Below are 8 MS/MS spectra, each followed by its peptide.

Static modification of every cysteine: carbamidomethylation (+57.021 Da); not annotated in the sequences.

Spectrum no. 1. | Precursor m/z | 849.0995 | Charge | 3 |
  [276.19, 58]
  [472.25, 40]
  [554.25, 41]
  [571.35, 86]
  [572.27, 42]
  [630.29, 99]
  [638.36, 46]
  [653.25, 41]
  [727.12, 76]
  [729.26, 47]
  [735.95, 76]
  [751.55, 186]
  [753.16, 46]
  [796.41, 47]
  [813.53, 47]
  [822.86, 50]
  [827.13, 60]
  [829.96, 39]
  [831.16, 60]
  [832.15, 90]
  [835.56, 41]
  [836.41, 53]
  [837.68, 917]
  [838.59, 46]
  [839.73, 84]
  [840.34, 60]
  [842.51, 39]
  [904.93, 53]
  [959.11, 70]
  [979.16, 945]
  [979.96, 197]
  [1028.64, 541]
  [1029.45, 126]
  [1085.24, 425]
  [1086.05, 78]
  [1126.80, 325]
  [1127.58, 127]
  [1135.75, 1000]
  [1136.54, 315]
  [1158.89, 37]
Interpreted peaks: 837.68 y(15)²⁺; 979.16 y(18)²⁺; 1028.64 y(19)²⁺; 1085.24 y(20)²⁺; 1135.75 y(21)²⁺; 276.19 b(2); 1126.80 y(21)-H2O²⁺; 751.55 y(21)-H2O³⁺; 472.25 b(4)-H2O; 571.35 b(5)-H2O; 630.29 b(12)-H2O²⁺ or b(12)-NH3²⁺
Proposed peptide: FQTIVPSVYAIGDCIQGPMLAHK
Conf.: fairly confident
PTMs: only the fixed ones | Calculated mass: 2544.2869 Da | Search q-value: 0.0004 | Observed mass: 2544.277 Da | Order not fixed by the main ion series: F1-Q2, P6-V8, Y9-K23

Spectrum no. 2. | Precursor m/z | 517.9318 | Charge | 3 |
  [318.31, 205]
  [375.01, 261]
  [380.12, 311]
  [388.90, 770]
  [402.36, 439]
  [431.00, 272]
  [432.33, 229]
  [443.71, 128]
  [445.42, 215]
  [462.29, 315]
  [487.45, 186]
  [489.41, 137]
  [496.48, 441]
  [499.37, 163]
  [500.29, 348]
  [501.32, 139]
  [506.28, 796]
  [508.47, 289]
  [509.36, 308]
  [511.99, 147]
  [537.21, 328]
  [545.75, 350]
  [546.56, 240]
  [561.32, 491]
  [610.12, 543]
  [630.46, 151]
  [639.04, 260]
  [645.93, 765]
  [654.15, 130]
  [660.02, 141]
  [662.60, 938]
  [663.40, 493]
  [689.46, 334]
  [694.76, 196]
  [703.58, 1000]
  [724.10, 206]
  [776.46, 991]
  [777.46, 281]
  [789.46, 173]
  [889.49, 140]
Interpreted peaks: 462.29 y(3); 561.32 y(4); 689.46 y(5); 889.49 y(7); 445.42 y(7)²⁺; 432.33 b(8)²⁺; 496.48 b(9)²⁺; 545.75 b(10)²⁺; 639.04 b(11)²⁺; 703.58 b(12)²⁺; 660.02 y(11)-H2O²⁺; 724.10 y(12)-H2O²⁺; 499.37 b(5)-NH3; 487.45 b(9)-H2O²⁺; 388.90 y(6)²⁺ or b(7)²⁺; 776.46 y(6) or b(7); 511.99 p-H2O³⁺
Proposed peptide: SKGNEFLSQVWEK
Conf.: confident
PTMs: none | Calculated mass: 1550.7729 Da | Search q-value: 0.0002 | Observed mass: 1550.774 Da | Order not fixed by the main ion series: S1-F6, L7-S8

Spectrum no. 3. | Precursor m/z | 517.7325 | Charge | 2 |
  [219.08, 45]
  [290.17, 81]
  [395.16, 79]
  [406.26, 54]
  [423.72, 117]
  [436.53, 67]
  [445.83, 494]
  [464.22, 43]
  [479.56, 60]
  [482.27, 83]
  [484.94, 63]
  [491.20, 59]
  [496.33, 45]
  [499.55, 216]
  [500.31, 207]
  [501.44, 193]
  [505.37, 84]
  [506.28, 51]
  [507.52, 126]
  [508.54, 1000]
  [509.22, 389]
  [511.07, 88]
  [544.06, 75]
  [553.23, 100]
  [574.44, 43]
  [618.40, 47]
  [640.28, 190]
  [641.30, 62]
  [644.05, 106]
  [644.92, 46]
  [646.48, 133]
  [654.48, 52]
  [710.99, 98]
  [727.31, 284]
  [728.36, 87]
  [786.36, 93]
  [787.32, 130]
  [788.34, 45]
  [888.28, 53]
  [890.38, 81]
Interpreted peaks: 406.26 y(3); 553.23 y(4); 640.28 y(5); 727.31 y(6); 890.38 y(7); 445.83 y(7)²⁺; 395.16 b(4); 482.27 b(5); 888.28 b(8); 290.17 b(3)-H2O; 464.22 b(5)-H2O; 508.54 p-H2O²⁺; 641.30 y(5) isotope; 728.36 y(6) isotope
Proposed peptide: GSYSSFMQK
Conf.: confident
PTMs: none | Calculated mass: 1033.4539 Da | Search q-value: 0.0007 | Observed mass: 1033.450 Da | Order not fixed by the main ion series: G1-S2, M7-Q8

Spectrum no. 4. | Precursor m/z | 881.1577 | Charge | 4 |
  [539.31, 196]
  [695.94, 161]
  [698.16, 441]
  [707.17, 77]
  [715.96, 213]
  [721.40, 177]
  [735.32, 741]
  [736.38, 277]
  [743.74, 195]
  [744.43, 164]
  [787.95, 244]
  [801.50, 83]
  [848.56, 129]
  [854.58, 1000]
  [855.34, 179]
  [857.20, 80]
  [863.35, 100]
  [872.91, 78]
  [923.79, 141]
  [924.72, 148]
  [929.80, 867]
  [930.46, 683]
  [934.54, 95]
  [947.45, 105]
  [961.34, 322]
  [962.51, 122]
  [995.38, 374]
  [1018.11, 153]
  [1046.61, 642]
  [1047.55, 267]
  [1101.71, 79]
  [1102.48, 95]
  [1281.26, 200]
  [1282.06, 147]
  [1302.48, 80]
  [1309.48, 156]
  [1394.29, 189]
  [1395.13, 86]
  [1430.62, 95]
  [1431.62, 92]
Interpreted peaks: 721.40 y(7); 801.50 y(15)²⁺; 947.45 y(17)²⁺; 1046.61 y(19)²⁺; 698.16 y(19)³⁺; 1281.26 y(23)²⁺; 854.58 y(23)³⁺; 1394.29 y(25)²⁺; 995.38 y(27)³⁺; 539.31 b(5); 735.32 b(7); 1302.48 b(12); 1430.62 b(13); 715.96 b(13)²⁺; 934.54 b(25)³⁺; 1101.71 y(20)-H2O²⁺; 929.80 y(25)³⁺ or y(9); 961.34 b(17)²⁺ or b(9); 736.38 b(7) isotope; 1431.62 b(13) isotope
Proposed peptide: GRDPIPVPEPEDQPTYEDPDETDHAPAPPPSR
Conf.: fairly confident
PTMs: none | Calculated mass: 3520.6019 Da | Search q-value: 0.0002 | Observed mass: 3520.602 Da | Order not fixed by the main ion series: G1-I5, P6-V7, P8-E9, P10-D12, P14-T15, Y16-E17, D18-A25, P26-R32

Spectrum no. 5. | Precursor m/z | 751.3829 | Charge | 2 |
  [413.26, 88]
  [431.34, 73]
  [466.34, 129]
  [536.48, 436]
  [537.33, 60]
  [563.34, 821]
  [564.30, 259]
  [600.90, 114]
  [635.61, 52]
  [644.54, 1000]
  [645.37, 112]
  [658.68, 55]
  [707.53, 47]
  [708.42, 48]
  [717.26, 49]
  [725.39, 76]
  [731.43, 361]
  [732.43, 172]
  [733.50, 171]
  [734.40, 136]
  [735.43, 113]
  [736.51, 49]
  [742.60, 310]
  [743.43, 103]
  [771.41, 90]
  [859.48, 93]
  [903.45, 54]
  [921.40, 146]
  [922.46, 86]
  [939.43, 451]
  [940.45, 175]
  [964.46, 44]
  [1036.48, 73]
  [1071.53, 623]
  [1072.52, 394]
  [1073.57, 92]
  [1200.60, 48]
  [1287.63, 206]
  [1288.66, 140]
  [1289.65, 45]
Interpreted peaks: 466.34 y(4); 563.34 y(5); 731.43 y(7); 859.48 y(8); 1071.53 y(10); 536.48 y(10)²⁺; 1200.60 y(11); 600.90 y(11)²⁺; 1287.63 y(12); 644.54 y(12)²⁺; 431.34 b(4); 771.41 b(7); 939.43 b(9); 1036.48 b(10); 413.26 b(4)-H2O; 921.40 b(9)-H2O; 742.60 p-H2O²⁺; 564.30 y(5) isotope; 732.43 y(7) isotope; 940.45 b(9) isotope; 1072.52 y(10) isotope; 1288.66 y(12) isotope
Proposed peptide: TISEPDQPAPPPPR
Conf.: confident
PTMs: none | Calculated mass: 1500.7573 Da | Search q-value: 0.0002 | Observed mass: 1500.751 Da | Order not fixed by the main ion series: T1-I2, P5-D6, P8-A9, P11-R14

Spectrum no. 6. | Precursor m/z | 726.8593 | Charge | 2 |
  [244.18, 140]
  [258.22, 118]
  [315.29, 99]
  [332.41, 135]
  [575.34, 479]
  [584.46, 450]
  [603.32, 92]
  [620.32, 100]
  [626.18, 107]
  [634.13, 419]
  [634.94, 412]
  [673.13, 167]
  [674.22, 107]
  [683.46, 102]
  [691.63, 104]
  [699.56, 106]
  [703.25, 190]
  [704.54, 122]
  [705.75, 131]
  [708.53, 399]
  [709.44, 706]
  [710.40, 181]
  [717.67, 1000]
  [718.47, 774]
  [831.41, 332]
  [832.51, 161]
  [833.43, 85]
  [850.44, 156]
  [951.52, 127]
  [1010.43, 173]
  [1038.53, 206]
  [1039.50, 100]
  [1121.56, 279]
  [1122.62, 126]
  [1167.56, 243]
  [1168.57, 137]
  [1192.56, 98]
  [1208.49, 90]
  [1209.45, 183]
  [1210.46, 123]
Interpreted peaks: 575.34 y(6); 703.25 y(7); 850.44 y(8); 951.52 y(9); 1038.53 y(10); 1167.56 y(11); 584.46 y(11)²⁺; 634.13 y(12)²⁺; 603.32 b(5); 1121.56 b(10); 258.22 a(2); 717.67 p-H2O²⁺; 1039.50 y(10) isotope; 1122.62 b(10) isotope; 1168.57 y(11) isotope
Proposed peptide: WVESTFKGADQGK
Conf.: confident
PTMs: none | Calculated mass: 1451.7045 Da | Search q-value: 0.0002 | Observed mass: 1451.704 Da | Order not fixed by the main ion series: G8-D10, Q11-K13

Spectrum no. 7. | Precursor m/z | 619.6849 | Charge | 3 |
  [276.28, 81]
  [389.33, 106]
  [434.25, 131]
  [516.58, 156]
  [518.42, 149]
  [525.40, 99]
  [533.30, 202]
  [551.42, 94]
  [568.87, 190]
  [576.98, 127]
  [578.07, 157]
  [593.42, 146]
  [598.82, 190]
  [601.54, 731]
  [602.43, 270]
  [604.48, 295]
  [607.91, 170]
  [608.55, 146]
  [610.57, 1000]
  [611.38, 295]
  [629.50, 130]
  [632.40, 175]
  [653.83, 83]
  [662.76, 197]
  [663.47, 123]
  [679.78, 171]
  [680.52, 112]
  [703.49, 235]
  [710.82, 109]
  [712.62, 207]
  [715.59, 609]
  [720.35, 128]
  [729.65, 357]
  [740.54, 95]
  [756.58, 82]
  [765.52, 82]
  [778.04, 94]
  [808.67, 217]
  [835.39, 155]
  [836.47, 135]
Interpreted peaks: 434.25 y(3); 533.30 y(4); 632.40 y(5); 703.49 y(6); 551.42 y(10)²⁺; 629.50 y(11)²⁺; 679.78 y(12)²⁺; 729.65 y(13)²⁺; 808.67 y(15)²⁺; 578.07 b(12)²⁺; 712.62 b(15)²⁺; 778.04 b(16)²⁺
Proposed peptide: GALSAVTRPTTVAVVMQR
Conf.: confident
PTMs: none | Calculated mass: 1856.0302 Da | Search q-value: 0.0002 | Observed mass: 1856.033 Da | Order not fixed by the main ion series: G1-L3, S4-A5, P9-V12, Q17-R18

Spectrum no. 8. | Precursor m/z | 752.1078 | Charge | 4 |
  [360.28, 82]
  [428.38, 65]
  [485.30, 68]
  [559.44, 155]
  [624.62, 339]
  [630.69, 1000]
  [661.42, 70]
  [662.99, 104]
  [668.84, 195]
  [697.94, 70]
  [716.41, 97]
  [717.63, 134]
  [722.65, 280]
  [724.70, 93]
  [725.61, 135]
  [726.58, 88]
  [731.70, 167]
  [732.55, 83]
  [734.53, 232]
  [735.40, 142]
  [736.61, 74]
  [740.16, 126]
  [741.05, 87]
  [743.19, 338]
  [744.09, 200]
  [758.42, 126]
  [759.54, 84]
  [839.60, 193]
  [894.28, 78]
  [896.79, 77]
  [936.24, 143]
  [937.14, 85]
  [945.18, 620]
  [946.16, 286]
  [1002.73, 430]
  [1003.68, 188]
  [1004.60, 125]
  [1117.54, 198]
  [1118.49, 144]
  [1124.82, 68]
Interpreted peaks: 839.60 y(14)²⁺; 896.79 y(15)²⁺; 945.18 y(16)²⁺; 630.69 y(16)³⁺; 1002.73 y(17)²⁺; 668.84 y(17)³⁺; 1124.82 y(19)²⁺; 485.30 b(4); 758.42 b(7); 428.38 b(8)²⁺; 1117.54 b(10); 559.44 b(10)²⁺; 1118.49 b(10) isotope
Proposed peptide: RTQVTGDPFDPNTQQGPQVDEEQYKK
Conf.: fairly confident
PTMs: none | Calculated mass: 3004.4163 Da | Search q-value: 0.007 | Observed mass: 3004.402 Da | Order not fixed by the main ion series: R1-V4, T5-D7, T13-K26

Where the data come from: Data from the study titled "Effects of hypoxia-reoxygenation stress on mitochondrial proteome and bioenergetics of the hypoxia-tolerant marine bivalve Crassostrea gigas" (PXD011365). Sample organism: Magallana gigas. Enzyme: trypsin. Fragment tolerance: 0.5 m/z.